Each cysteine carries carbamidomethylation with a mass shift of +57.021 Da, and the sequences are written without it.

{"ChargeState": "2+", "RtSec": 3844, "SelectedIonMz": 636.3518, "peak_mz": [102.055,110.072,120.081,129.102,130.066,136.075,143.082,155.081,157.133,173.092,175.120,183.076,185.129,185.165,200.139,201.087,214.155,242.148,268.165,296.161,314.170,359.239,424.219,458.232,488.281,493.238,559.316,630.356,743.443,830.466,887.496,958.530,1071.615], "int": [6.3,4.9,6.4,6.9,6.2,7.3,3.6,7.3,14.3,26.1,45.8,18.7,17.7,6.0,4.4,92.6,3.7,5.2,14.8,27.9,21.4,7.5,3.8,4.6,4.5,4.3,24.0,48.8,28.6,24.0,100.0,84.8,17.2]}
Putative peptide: EALAGSLAAEALR, secure, 99%
Calculated monoisotopic mass: 1270.6881 Da
Precursor mass error: +0.7 ppm
Share of listed intensity explained: 89%
Bonds covered: 10 of 12
Order taken from the database: E1-A2, A11-L12
Peak annotations: {"a1": 102.055, "AA internal": 143.082, "AL-28 internal": 157.133, "a2": 173.092, "y1": 175.120, "b2-18": 183.076, "AL internal": 185.129, "b2": 201.087, "LAG internal": 242.148, "b3-18": 296.161, "b3": 314.170, "y3": 359.239, "b5-18": 424.219, "y4": 488.281, "y5": 559.316, "y6": 630.356, "y7": 743.443, "y8": 830.466, "y9": 887.496, "y10": 958.530, "y11": 1071.615}

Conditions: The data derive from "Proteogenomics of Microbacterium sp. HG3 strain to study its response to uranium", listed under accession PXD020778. Species of origin: Microbacterium sp. Proteins were separated by SDS-PAGE, gel bands were excised and digested with trypsin, and peptides were analysed by nanoLC-MS/MS with a 180-min gradient on a Q Exactive HF. Experimental condition: strain: HG3. Proteolytic enzyme: trypsin. For these measurements the instrument was Q Exactive HF.